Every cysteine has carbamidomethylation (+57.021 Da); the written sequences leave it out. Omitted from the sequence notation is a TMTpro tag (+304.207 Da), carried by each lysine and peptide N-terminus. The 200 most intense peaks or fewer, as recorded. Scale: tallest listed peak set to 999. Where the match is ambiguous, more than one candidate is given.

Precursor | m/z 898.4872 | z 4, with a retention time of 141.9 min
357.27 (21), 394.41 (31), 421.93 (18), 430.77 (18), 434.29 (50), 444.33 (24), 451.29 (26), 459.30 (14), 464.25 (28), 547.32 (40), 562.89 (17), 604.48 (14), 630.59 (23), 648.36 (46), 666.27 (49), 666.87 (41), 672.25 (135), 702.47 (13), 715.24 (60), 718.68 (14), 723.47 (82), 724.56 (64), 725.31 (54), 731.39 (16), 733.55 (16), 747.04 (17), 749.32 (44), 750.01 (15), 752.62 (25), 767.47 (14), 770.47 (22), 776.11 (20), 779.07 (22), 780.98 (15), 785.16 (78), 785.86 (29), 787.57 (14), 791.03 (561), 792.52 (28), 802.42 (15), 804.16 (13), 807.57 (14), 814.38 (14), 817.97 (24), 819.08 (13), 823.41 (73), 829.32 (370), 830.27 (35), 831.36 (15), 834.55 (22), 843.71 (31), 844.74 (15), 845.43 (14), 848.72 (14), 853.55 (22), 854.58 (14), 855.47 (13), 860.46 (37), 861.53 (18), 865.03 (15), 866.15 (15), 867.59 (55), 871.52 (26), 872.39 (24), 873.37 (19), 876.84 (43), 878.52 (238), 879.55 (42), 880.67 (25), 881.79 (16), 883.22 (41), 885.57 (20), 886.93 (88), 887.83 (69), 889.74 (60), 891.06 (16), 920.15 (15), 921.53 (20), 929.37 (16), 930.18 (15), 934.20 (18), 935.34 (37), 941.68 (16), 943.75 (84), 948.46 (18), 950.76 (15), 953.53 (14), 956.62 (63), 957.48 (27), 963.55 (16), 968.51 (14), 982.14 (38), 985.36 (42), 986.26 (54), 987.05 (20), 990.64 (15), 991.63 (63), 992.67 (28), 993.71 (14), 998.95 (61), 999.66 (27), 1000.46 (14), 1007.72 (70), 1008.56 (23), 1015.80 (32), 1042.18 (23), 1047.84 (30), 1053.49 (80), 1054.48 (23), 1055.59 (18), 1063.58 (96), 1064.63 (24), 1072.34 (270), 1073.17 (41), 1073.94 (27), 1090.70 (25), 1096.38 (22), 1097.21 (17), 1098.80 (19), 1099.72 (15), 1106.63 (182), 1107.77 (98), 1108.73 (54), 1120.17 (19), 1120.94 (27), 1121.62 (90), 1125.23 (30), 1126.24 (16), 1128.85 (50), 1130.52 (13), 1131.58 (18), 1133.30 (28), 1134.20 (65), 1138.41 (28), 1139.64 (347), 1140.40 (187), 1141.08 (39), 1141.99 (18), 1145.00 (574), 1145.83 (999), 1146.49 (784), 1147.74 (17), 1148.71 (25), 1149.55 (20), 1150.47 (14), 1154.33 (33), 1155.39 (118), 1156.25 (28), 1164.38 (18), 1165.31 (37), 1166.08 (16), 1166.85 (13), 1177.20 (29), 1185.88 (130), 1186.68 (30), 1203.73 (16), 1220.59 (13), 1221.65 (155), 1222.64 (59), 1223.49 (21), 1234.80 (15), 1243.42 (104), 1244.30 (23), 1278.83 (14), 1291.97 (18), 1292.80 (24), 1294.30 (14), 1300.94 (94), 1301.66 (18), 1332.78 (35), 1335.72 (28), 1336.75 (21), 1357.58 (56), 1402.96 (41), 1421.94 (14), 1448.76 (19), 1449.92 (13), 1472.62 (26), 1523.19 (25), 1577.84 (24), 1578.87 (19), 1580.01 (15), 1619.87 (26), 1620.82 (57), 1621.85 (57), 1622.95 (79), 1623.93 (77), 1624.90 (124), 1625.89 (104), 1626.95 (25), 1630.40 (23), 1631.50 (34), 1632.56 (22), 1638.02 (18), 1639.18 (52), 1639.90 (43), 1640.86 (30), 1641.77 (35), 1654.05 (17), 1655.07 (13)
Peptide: ELTTEIDN[+0.9840]NIEQISSYKSEITELRR
Confidence: probable, 90%
Not ruled out: ELTTEIDNN[+0.9840]IEQISSYKSEITELRR - unlikely, 5%
Positional isomers that this scan does not fully resolve.
Formula: C142[13C]14H258N36[15N]4O55; Calculated monoisotopic mass: 3589.8972 Da; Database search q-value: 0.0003; Protein match: Keratin, type I cytoskeletal 10 (KRT10, P13645); Location: 346-370; Organism: Homo sapiens
Marked peaks (first sequence):
  434.29 b1
  444.33 y3
  547.32 b2
  648.36 b3
  672.25 y14³⁺
  749.32 b4
  791.03 y17³⁺
  829.32 y18³⁺
  878.52 b5
  879.55 b5 iso1
  886.93 y12²⁺
  943.75 y13²⁺
  991.63 b6
  992.67 b6 iso1
  1063.58 y15-NH3²⁺ or y15-H2O²⁺
  1072.34 y15²⁺
  1106.63 b7
  1107.77 b7 iso1
  1139.64 b24³⁺
  1185.88 y17²⁺
  1221.65 b8
  1222.64 b8 iso1
  1243.42 y18²⁺
  1300.94 y19²⁺
  1335.72 b9
  1336.75 b9 iso1
  1577.84 b11
  1578.87 b11 iso1

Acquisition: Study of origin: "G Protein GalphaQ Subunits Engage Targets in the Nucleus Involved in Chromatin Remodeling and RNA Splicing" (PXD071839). This sample is of Homo sapiens origin. Digest: trypsin. The mass spectrometer used was Orbitrap Fusion, with CID as the fragmentation method. Fragments were measured at unit resolution, so match them within 0.5 m/z.